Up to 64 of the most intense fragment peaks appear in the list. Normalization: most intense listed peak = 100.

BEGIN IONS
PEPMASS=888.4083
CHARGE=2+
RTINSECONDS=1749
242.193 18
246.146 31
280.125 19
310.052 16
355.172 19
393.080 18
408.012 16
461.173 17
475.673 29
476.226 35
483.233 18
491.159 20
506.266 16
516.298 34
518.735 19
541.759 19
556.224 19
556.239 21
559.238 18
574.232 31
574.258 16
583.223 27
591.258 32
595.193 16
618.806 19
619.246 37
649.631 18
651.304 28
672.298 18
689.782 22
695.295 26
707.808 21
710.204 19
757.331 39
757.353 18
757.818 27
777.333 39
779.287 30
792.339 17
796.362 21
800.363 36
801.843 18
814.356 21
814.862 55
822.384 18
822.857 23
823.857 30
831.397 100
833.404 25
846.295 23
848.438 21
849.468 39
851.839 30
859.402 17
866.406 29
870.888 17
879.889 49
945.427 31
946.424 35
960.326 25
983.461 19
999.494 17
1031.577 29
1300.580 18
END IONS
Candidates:
* VLKNM[+15.9949]NDPAWDETNL [90%]
Chemical formula: C76H118N20O27S
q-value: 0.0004
Source protein: Rho guanine nucleotide exchange factor 7 (Arhgef7, O55043)
Species: Rattus norvegicus
Neutral mass: 1774.802 Da
Residues the ladder does not order: V1-D7, P8-A9, E12-T13
Annotated peaks: 246.146 = y2, 355.172 = internal-PAW, 476.226 = y4, 574.232 = y5-17, 591.258 = y5, 757.331 = b13-17(2+), 777.333 = y6, 814.356 = b14-17(2+), 822.857 = b14(2+), 831.397 = b7, 879.889 = prec-17(2+), 945.427 = y8, 946.424 = y8 13C, 999.494 = b9, 1300.580 = b11

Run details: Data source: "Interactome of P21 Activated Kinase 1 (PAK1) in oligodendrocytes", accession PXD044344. Sample from Rattus norvegicus. The study asks which proteins bind P21-activated kinase 1 (PAK1) in oligodendrocytes, to find candidate regulators that keep PAK1 inactive during myelin formation. PAK1 was immunoprecipitated from primary rat oligodendrocyte cultures and its binding partners were identified by mass spectrometry. Proteins were digested with trypsin. Measured on timsTOF Pro.